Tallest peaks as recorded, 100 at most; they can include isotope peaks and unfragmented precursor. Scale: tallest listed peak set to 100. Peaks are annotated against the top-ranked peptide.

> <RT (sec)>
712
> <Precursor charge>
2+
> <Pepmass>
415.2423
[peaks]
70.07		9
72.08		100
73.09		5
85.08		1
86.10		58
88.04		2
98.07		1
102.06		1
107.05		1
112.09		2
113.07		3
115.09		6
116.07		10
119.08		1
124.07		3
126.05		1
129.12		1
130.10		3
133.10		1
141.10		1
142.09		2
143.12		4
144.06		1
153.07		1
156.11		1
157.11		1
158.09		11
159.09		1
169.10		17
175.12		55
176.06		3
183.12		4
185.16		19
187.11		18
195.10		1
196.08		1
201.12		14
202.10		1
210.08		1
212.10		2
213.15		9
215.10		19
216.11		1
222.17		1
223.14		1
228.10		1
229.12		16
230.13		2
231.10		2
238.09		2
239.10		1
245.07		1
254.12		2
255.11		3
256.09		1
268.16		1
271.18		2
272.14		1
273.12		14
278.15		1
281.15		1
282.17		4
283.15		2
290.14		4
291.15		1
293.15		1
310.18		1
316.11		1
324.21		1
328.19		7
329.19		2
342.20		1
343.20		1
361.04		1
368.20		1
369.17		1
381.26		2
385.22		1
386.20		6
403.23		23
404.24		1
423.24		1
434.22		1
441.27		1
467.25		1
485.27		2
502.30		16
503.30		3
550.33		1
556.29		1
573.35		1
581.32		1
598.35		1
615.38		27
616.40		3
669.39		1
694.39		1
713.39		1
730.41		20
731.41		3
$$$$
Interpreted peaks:
  175.12 y1 +R
  290.14 y2 +D
  403.23 y3 +I
  502.30 y4 +V
  615.38 y5 +L
  730.41 y6 +D
  215.10 b2 +VD
  328.19 b3 +L
  157.11 y1-H2O
  158.09 y1-NH3
  272.14 y2-H2O
  273.12 y2-NH3
  385.22 y3-H2O
  386.20 y3-NH3
  485.27 y4-NH3
  598.35 y5-NH3
  713.39 y6-NH3
  310.18 b3-H2O
  187.11 a2
  201.12 int DL-CO
  229.12 int DL
  441.27 int DLVI
  72.08 Imm-V
  86.10 Imm-L/I
  88.04 Imm-D
  112.09 Imm-R-NH3
  73.09 Imm-V 13C
  159.09 y1-NH3 13C
  230.13 int DL 13C
  291.15 y2 13C
  329.19 b3 13C
  404.24 y3 13C
  503.30 y4 13C
  731.41 y6 13C
Potential peptides: {"VDLVIDR": 0.50, "VDLVLDR": 0.50}
Measured neutral mass: 828.470 Da

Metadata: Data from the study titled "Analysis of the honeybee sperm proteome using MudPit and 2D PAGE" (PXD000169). The sample comes from Apis mellifera. Recorded for this sample: material: sperm; time: adult male, 2-3 weeks after emergence; method: MudPIT, strong cation exchange then C18, Agilent QTOF. Digestion was done with trypsin.